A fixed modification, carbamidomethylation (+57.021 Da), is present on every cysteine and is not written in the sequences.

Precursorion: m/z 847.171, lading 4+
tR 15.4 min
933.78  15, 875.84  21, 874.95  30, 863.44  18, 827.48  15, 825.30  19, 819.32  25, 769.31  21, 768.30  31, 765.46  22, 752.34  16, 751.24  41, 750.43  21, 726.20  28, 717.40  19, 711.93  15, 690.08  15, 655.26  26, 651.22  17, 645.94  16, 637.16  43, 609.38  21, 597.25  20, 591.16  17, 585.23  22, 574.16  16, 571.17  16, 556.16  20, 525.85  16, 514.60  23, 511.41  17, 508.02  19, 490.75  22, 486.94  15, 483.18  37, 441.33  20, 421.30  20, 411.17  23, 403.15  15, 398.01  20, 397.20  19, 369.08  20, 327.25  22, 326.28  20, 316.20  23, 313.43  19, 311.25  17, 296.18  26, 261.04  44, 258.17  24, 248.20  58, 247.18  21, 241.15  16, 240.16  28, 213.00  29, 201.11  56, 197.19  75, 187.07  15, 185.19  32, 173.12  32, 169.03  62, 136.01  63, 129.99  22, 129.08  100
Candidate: EKYYAIEVDPVLTVEEKYPYMVEWYTK, 0.90
PTMs: none
Molecular formula: C161H233N31O47S
Monoisotopic mass: 3384.6516 Da
Bonds covered: 9 of 26
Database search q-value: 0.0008
Measured neutral mass: 3384.655 Da
Ions assigned:
y(2)	248.20
y(3)	411.17
y(4)	597.25
y(5)	726.20
y(6)	825.30
b(2)	258.17
b(3)	421.30
b(5)	655.26
b(6)	768.30
y(1)-H2O	129.08
b(2)-H2O	240.16
b(3)-H2O	403.15
b(5)-H2O	637.16
b(9)(2+) or a(4)	556.16
imm. Y	136.01

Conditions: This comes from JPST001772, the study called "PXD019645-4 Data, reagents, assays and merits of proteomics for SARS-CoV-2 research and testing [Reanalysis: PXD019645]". Cell lysates digested, fractionated, analysed by LC-MS/MS on an Orbitrap Fusion Lumos. The protein sample was treated with trypsin for digestion. MS used: Orbitrap Fusion Lumos. Fragment masses are of low resolution, good to about 0.5 m/z.